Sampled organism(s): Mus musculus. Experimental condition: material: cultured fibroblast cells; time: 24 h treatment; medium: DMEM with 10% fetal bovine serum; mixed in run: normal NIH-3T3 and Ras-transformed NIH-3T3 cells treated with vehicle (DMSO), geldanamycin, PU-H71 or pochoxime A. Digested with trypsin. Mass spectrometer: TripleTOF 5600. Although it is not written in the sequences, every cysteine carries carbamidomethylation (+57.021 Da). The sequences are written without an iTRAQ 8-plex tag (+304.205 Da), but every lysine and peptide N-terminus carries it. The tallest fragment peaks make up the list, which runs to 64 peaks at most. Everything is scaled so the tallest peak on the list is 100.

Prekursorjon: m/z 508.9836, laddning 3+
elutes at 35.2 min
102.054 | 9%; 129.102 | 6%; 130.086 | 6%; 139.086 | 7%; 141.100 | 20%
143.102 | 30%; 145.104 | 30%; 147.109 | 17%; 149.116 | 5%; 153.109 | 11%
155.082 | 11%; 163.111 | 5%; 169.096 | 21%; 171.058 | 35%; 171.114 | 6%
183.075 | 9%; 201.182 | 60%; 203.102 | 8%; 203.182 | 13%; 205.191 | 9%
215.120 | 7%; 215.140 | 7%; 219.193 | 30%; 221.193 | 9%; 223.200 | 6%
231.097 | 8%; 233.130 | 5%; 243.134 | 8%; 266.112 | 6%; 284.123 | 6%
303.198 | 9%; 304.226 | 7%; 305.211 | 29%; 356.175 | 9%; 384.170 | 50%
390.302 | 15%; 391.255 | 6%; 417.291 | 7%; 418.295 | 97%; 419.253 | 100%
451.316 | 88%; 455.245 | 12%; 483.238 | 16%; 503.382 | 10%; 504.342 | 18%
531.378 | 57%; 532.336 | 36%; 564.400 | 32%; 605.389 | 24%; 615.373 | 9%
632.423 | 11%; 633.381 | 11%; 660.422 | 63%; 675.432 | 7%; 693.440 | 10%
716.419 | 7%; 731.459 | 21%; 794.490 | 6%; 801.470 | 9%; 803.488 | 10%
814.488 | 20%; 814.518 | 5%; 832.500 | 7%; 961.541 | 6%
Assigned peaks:
m/z 451.316: y1 +K
m/z 564.400: y2 +L
m/z 693.440: y3 +E
m/z 794.490: y4 +T
m/z 418.295: b1 +L
m/z 531.378: b2 +L
m/z 660.422: b3 +E
m/z 731.459: b4 +A
m/z 832.500: b5 +T
m/z 961.541: b6 +E
m/z 675.432: y3-H2O
m/z 814.488: b5-H2O
m/z 390.302: a1
m/z 503.382: a2
m/z 632.423: a3
m/z 102.054: Imm-E
m/z 305.211: intact tag
Assignment: LLEATELK [0.99]
Modifications: only the fixed ones
Chemical formula: C55[13C]14H121N15[15N]2O20
Monoisotopic mass: 1523.9384 Da
Mass error: -6.2 ppm
Share of listed intensity explained: 39%
Cleavages seen: 7 of 7
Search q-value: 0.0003
Observed mass: 1523.929 Da